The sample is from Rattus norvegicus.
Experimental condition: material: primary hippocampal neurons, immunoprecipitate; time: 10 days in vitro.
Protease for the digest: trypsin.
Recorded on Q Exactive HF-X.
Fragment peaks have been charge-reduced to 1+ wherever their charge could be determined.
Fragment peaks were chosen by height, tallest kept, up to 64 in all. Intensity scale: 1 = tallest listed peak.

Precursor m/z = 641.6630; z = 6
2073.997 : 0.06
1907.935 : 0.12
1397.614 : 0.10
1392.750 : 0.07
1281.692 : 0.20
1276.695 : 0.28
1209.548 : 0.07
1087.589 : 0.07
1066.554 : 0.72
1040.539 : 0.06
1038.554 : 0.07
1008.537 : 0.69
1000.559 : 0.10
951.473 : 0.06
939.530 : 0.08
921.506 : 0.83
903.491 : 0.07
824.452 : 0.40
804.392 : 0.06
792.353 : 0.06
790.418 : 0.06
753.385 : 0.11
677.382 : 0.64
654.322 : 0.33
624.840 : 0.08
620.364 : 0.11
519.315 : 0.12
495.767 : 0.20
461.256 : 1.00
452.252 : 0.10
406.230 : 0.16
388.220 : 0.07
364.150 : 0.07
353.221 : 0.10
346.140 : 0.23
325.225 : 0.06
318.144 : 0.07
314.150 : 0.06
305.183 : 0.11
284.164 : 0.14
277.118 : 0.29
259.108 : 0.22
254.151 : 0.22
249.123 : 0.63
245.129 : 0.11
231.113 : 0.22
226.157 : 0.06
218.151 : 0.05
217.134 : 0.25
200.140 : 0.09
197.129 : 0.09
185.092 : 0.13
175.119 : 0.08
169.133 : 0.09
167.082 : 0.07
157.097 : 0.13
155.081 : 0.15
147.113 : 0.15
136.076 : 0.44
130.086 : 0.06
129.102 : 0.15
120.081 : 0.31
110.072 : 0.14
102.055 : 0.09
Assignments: 102.055: imm(E), 110.072: imm(H), 129.102: y1-H2O+, 130.086: y1-NH3+, 136.076: imm(Y), 147.113: y1+, 175.119: b4+++, 254.151: int VPG, 353.221: int VPGV, 388.220: b6++, 654.322: y6+, 753.385: y7+, 1038.554: a8+, 1040.539: y10+, 1066.554: b8+, 1276.695: b10+, 1392.750: y14+, 1907.935: b16+, 2073.997: b18-H2O+
Top candidate: IRRPHDYQPLPGM(ox)SENPSVYVPGVVSTVVPDSAHK - high
PTMs: oxidation on M13; Molecular formula: C170H266N48O52S; Calculated mass: 3843.9366 Da; Precursor mass error: -0.6 ppm; Protein's organism: Rattus norvegicus